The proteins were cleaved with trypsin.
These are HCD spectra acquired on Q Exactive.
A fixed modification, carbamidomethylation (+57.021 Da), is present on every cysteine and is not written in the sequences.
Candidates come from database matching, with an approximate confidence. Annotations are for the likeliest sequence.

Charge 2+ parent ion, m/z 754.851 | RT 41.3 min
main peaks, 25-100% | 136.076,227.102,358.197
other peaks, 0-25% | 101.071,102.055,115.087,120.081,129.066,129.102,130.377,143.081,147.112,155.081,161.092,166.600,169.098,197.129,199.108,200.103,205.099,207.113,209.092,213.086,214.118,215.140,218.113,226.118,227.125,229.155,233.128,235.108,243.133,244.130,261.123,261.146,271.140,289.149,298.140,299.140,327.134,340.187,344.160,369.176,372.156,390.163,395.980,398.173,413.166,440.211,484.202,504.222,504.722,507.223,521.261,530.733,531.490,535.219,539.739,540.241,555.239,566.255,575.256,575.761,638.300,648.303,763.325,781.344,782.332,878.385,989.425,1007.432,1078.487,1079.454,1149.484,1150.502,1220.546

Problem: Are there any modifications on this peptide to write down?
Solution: None to report.

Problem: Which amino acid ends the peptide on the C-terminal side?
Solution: A, alanine.

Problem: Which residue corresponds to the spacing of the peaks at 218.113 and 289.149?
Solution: The distance between the peaks is 71.036, which fits the residue mass of alanine (A), 71.037.

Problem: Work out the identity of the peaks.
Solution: 161.092 y2, 218.113 y3, 289.149 y4, 227.102 b2, 390.163 b3, 781.344 b6, 878.385 b7, 1007.432 b8, 1078.487 b9, 1220.546 b11, 143.081 y2-H2O, 200.103 y3-H2O, 271.140 y4-H2O, 209.092 b2-H2O, 372.156 b3-H2O, 535.219 b4-H2O, 648.303 b5-H2O, 763.325 b6-H2O, 989.425 b8-H2O, 102.055 a1, 199.108 a2, 214.118 int. AAA, 298.140 int. PEA, 369.176 int. PEAA, 413.166 int. DPEA, 440.211 int. PEAAA, 136.076 immonium Y

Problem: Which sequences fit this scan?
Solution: EPYYLDPEAAAAGAA (firm, 99%)

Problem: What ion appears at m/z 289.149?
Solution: m/z: 289.149 | Ion: y4 | Description: the last 4 residues (AGAA), charge 1+

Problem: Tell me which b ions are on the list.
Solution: b2, b3, b6, b7, b8, b9 and b11.

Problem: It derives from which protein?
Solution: phosphoglycerate mutase (2,3-diphosphoglycerate-dependent) (DASC09_027150, A0AAV5QM16, Saccharomycopsis crataegensis), residues 226 to 240.